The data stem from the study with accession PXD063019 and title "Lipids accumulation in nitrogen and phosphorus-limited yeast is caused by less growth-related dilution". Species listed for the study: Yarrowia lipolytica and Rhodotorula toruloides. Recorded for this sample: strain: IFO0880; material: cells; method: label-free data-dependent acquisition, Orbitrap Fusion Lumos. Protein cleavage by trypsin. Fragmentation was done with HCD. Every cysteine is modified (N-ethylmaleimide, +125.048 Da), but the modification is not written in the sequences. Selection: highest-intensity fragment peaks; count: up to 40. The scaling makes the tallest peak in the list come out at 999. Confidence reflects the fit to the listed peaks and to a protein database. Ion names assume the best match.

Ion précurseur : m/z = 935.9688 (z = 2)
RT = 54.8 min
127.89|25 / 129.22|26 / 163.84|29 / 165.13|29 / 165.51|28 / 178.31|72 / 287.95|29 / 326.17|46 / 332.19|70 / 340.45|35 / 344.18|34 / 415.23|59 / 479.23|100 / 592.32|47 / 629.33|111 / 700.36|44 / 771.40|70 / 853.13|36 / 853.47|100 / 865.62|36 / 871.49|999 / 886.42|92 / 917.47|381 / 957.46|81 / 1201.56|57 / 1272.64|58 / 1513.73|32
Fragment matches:
629.33 y5
700.36 y6
771.40 y7
886.42 y8
957.46 y9
479.23 y9 2+
1272.64 y12
Sequences that fit: {"AQGGLTAAMLAN(+0.98)AAPQEQK": "probable"}
Elemental formula: C78H131N23O28S
Precursor error: -1.3 ppm
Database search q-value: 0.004
Neutral mass: 1869.923 Da
Stretches of unproven order: A1-A7, A8-L10, P15-K19